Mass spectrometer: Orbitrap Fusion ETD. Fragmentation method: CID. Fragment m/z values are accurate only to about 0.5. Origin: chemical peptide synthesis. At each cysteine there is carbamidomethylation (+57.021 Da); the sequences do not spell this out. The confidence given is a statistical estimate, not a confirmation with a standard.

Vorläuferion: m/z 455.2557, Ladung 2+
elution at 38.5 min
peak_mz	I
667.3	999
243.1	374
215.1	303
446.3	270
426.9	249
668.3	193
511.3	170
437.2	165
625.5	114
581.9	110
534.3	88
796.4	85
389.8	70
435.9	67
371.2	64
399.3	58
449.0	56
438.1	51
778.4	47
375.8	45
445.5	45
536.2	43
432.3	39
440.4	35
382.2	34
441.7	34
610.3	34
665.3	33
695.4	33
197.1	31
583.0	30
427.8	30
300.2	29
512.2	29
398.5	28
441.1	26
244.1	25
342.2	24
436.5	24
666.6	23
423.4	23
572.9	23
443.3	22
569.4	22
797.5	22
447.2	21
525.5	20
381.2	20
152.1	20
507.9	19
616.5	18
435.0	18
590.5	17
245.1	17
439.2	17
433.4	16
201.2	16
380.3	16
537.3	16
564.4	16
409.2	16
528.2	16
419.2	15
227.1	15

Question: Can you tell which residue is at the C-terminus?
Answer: Leucine or isoleucine (L/I)

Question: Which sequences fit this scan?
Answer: LEGVEHLL
Confidence in the match: confident

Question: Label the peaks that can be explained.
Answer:
ion	m/z
a_2	215.1
b_2	243.1
b_3	300.2
a_4	371.2
b_4-18	381.2
y_3	382.2
b_4	399.3
precursor-18^2+	446.3
y_4	511.3
y_4 isotope	512.2
b_5	528.2
y_5	610.3
b_6	665.3
y_6	667.3
y_6 isotope	668.3
y_7	796.4
y_7 isotope	797.5

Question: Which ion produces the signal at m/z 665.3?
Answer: m/z 665.3 is due to b_6, that is, the first 6 residues (LEGVEH), charge 1+.